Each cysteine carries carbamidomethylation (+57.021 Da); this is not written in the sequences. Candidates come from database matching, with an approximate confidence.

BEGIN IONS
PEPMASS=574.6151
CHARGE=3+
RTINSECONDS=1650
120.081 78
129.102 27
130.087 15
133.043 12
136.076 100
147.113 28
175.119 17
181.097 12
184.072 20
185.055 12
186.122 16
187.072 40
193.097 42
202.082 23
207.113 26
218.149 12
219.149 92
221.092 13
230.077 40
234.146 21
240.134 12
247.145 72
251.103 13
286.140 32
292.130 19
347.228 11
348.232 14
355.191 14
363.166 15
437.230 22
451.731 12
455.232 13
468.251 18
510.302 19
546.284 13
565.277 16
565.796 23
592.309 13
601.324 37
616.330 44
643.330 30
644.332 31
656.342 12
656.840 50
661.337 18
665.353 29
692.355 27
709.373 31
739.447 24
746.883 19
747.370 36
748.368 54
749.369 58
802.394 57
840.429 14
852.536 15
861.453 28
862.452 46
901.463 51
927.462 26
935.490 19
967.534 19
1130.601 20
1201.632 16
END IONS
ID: NDYQAYYYRPVAAK [99%]
Formula: C80H112N20O23 | Calculated mass: 1720.8209 Da | Precursor mass error: +1.5 ppm | Intensity explained: 26% | Bonds covered: 7 of 13 | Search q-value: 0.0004 | From protein: NADH dehydrogenase [ubiquinone] 1 beta subcomplex subunit 5, mitochondrial (PSYICH_LOCUS14134, A0A9P0D599) | Species: Psylliodes chrysocephalus
Peak labels: y1 at 147.11 | y2 at 218.15 | y8 at 967.53 | y9 at 1130.60 | y9 2+ at 565.80 | y10 at 1201.63 | y10 2+ at 601.32 | y11 2+ at 665.35 | y12 2+ at 746.88 | b2 at 230.08 | y1-H2O at 129.10 | y1-NH3 at 130.09 | y11-NH3 2+ at 656.84 | a2 at 202.08 | internal-YQA at 363.17 | imm Y at 136.08

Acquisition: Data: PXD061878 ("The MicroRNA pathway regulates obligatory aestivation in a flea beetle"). Sampled organism(s): Psylliodes chrysocephalus. Cleaved with trypsin. Precursors were fragmented using HCD; instrument: Q Exactive.